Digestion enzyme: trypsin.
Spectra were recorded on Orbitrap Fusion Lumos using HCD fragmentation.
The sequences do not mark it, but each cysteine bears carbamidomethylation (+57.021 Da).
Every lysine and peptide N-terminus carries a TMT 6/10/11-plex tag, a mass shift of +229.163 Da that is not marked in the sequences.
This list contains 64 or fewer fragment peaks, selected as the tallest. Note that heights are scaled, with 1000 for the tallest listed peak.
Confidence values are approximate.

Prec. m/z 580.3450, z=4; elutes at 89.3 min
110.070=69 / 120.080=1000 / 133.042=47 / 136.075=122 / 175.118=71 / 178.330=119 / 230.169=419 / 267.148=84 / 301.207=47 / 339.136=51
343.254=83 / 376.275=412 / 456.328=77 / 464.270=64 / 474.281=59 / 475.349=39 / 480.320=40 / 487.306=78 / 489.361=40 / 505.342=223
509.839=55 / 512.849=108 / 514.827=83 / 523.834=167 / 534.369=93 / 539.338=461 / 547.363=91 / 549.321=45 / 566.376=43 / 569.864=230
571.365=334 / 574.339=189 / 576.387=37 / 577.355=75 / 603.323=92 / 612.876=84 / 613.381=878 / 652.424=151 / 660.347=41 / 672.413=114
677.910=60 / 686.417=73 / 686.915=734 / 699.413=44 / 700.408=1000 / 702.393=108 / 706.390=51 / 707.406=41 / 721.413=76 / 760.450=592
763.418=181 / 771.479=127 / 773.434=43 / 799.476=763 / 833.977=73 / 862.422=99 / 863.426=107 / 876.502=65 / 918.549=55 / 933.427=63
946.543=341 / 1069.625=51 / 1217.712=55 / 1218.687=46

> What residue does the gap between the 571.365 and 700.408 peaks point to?
That is a gap of 129.043, so it matches glutamate (E) (residue mass 129.043).

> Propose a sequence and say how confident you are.
LLDEVFFSEKIYK 99%

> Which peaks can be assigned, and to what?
[(120.080, "Imm-F"), (136.075, "Imm-Y"), (230.169, "cleaved tag"), (343.254, "b1"), (376.275, "y1"), (487.306, "internal-EK"), (505.342, "y4++"), (539.338, "y2"), (569.864, "y5++"), (571.365, "b3"), (574.339, "internal-SEK"), (613.381, "y6++"), (652.424, "y3"), (672.413, "a4"), (677.910, "y7-H2O++"), (686.915, "y7++"), (700.408, "b4"), (721.413, "internal-FSEK"), (760.450, "y8++"), (771.479, "a5"), (799.476, "b5"), (833.977, "b10++"), (918.549, "a6"), (946.543, "b6")]

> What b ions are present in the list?
b1, b3, b4, b5, b6 and b10.

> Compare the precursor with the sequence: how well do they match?
The mass error is -1.4 ppm, as the calculated m/z is 580.3458.